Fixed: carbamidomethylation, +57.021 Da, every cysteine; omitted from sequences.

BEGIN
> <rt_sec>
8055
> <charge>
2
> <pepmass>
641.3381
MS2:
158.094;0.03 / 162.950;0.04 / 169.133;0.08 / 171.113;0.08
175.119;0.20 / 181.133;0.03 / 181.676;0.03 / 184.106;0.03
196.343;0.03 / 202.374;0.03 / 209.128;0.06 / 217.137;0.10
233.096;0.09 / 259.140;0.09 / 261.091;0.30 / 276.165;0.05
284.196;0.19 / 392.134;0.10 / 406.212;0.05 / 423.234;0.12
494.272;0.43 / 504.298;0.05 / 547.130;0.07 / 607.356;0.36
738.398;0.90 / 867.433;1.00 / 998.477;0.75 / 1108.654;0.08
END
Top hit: LGLMEMIAFTR
Confidence: 99%
Elemental formula: C57H96N14O15S2; Error: -0.4 ppm; Intensity explained: 88%; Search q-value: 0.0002; Neutral mass: 1280.662 Da; Residues the ladder does not order: L1-G2
Ion assignments:
* 175.119 = y1
* 276.165 = y2
* 423.234 = y3
* 494.272 = y4
* 607.356 = y5
* 738.398 = y6
* 867.433 = y7
* 998.477 = y8
* 171.113 = b2
* 284.196 = b3
* 158.094 = y1-NH3
* 259.140 = y2-NH3
* 406.212 = y3-NH3
* 233.096 = int. ME-CO
* 261.091 = int. ME
* 392.134 = int. MEM

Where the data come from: Protease used: trypsin. Instrument: Q Exactive.